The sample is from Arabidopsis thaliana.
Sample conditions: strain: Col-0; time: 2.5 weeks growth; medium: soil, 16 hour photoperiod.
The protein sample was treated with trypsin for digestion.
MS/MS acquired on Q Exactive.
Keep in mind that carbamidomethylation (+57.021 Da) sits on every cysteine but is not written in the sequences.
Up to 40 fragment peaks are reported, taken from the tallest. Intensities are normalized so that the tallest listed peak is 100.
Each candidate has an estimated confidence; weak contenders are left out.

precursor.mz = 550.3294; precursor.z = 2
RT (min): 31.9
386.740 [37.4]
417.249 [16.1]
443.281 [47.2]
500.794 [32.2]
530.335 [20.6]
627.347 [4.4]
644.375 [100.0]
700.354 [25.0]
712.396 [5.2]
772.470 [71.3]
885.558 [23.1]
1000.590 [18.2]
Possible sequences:
* VDIKNILER	confident, 99%
Modifications: none
Theoretical neutral mass: 1098.6397 Da
Precursor error: +4.1 ppm
Share of listed intensity explained: 92%
Bond coverage: 6 of 8
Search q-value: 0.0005
Measured neutral mass: 1098.644 Da
Stretches of unproven order: L7-R9
Peak assignments:
386.740 [37.4] <y6²⁺>
417.249 [16.1] <y3>
443.281 [47.2] <y7²⁺>
500.794 [32.2] <y8²⁺>
530.335 [20.6] <y4>
627.347 [4.4] <y5-NH3>
644.375 [100.0] <y5>
700.354 [25.0] <?>
712.396 [5.2] <?>
772.470 [71.3] <y6>
885.558 [23.1] <y7>
1000.590 [18.2] <y8>